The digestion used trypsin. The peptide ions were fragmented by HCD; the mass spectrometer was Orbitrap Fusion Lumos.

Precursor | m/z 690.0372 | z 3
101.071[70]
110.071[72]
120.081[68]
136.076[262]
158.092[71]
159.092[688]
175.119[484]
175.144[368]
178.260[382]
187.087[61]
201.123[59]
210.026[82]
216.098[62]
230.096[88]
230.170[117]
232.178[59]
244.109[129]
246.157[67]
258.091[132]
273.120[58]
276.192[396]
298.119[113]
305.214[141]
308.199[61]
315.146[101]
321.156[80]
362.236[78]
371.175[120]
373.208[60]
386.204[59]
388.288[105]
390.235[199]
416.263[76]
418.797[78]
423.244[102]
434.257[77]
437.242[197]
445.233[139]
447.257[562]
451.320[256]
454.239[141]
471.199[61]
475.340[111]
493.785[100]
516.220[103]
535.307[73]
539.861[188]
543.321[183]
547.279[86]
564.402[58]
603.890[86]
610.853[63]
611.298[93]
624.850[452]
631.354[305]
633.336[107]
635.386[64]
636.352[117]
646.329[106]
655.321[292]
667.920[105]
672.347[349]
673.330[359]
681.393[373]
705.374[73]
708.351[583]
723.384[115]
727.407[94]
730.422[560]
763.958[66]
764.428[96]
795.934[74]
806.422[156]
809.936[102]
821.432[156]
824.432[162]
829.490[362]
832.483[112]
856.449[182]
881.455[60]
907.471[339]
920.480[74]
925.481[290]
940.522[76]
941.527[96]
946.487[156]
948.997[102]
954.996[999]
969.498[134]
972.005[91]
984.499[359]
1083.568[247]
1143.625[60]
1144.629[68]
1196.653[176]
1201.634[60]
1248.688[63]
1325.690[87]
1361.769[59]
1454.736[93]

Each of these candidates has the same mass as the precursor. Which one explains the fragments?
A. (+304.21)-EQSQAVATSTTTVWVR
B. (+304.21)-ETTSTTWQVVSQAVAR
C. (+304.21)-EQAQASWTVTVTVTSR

B ((+304.21)-ETTSTTWQVVSQAVAR). Matched b and y ions: 2 for A, 13 for B and 2 for C.

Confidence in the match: confident, 99%
Marked peaks: 175.119 = y1+ | 246.157 = y2+ | 416.263 = y4+ | 631.354 = y6+ | 730.422 = y7+ | 829.490 = y8+ | 1143.625 = y10+ | 434.257 = b1+ | 535.307 = b2+ | 636.352 = b3+ | 723.384 = b4+ | 824.432 = b5+ | 925.481 = b6+ | 158.092 = y1-NH3+ | 940.522 = y9-NH3+ | 705.374 = b4-H2O+ | 806.422 = b5-H2O+ | 907.471 = b6-H2O+ | 386.204 = internal-VSQA | 101.071 = immonium Q | 159.092 = immonium W | 305.214 = intact tag | 1144.629 = y10+ M+1
Probable second peptide in the scan: (+304.21)-GPREEIVYLPC(+57.02)IYR, 3+, precursor 690.38. Ions: 611.298 = y4+ | 708.351 = y5+ | 821.432 = y6+ | 984.499 = y7+ | 1083.568 = y8+ | 1196.653 = y9+ | 1248.688 = b8+ | 1325.690 = y10+ | 1361.769 = b9+ | 1454.736 = y11+